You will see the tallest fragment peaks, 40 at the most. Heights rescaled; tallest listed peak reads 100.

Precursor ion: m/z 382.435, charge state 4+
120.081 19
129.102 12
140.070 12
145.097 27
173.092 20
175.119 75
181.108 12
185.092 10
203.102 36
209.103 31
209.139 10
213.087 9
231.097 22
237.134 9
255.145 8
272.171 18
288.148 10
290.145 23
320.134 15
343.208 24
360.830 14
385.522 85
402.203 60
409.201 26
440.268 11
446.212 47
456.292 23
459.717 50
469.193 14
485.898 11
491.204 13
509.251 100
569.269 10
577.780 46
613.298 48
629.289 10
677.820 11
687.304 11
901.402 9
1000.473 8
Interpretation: ATEAHVDVEREDR
Conf.: near certain
Theoretical neutral mass: 1525.7121 Da | Share of listed intensity explained: 75% | Cleavages seen: 10 of 12 | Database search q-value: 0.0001 | Precursor neutral mass: 1525.711 Da | Residues the ladder does not order: V8-E9, R10-E11
Fragment annotation: a2+ 145.10; b2+ 173.09; y1+ 175.12; int AH-CO 181.11; int TE-CO 203.10; int AH 209.10; int HV-CO 209.14; int TE-H2O 213.09; int TE 231.10; int HV 237.13; y4++ 288.15; y2+ 290.15; y9+++ 385.52; y6++ 402.20; y10+++ 409.20; y7++ 459.72; y12+++ 485.90; y8++ 509.25; y9-NH3++ 569.27; y9++ 577.78; y10++ 613.30; y11++ 677.82; y5-NH3+ 687.30; y7-NH3+ 901.40; y8-NH3+ 1000.47

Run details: Species sampled: Marchantia polymorpha. Protein digestion was performed with trypsin. Spectra were acquired by HCD fragmentation; the instrument was Orbitrap Exploris 480.